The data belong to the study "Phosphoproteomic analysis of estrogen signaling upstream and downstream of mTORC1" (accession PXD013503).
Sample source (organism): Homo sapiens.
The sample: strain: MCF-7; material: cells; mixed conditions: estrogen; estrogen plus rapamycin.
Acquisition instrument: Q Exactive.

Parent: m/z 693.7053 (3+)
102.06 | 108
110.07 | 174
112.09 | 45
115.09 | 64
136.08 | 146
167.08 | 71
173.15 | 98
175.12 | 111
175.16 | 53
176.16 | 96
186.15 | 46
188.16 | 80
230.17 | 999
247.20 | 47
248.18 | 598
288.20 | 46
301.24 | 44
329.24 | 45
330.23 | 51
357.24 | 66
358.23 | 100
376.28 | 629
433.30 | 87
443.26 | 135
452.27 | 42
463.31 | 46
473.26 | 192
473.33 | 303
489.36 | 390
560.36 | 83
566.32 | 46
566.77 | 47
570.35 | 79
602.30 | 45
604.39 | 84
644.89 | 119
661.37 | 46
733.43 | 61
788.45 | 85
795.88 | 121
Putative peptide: [TMT6plex]-QDESSRAETLEDLK[TMT6plex] (0.99)
Cleavages seen: 8 of 13; Protein match: Dynamin-binding protein (DNMBP, Q6XZF7); Measured neutral mass: 2078.094 Da
Fragment annotation:
102.06 | 108 "E immonium"
110.07 | 174 "none"
112.09 | 45 "R-NH3 immonium"
115.09 | 64 "none"
136.08 | 146 "none"
167.08 | 71 "none"
173.15 | 98 "none"
175.12 | 111 "none"
175.16 | 53 "none"
176.16 | 96 "none"
186.15 | 46 "none"
188.16 | 80 "none"
230.17 | 999 "intact tag"
247.20 | 47 "none"
248.18 | 598 "none"
288.20 | 46 "none"
301.24 | 44 "none"
329.24 | 45 "none"
330.23 | 51 "a1"
357.24 | 66 "none"
358.23 | 100 "b1"
376.28 | 629 "y1"
433.30 | 87 "none"
443.26 | 135 "none"
452.27 | 42 "none"
463.31 | 46 "none"
473.26 | 192 "b2"
473.33 | 303 "none"
489.36 | 390 "y2"
560.36 | 83 "none"
566.32 | 46 "none"
566.77 | 47 "b8 2+"
570.35 | 79 "none"
602.30 | 45 "b3"
604.39 | 84 "y3"
644.89 | 119 "none"
661.37 | 46 "none"
733.43 | 61 "y4"
788.45 | 85 "none"
795.88 | 121 "b12 2+"